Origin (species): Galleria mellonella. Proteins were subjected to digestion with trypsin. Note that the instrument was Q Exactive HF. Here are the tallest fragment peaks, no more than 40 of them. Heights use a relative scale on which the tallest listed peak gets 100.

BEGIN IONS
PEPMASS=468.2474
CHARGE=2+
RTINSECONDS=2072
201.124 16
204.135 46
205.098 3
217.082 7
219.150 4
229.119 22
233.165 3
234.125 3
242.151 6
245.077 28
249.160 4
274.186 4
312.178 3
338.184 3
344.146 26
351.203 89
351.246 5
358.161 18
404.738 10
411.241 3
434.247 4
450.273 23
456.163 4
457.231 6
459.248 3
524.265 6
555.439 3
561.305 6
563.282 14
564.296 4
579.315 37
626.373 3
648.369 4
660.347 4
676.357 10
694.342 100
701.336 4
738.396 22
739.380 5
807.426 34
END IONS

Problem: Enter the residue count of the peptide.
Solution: Residues: 9.

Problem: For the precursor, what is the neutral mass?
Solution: 934.480 Da, obtained as 2 × (m/z − 1.00728).

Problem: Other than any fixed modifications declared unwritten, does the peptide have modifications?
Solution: No modifications to list.

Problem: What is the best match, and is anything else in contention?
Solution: GALDEVFGK [almost certain, 99%]

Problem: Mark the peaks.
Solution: 694.342 y(6); 351.203 y(3); 204.135 y(2); 579.315 y(5); 807.426 y(7); 245.077 internal DE; 344.146 internal DEV; 450.273 y(4); 229.119 internal LD; 358.161 internal LDE; 201.124 internal LD-CO; 217.082 internal DE-CO; 242.151 b(3); 457.231 internal LDEV; 561.305 y(5)-H2O; 205.098 internal FG

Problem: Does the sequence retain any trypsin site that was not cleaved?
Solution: It has none.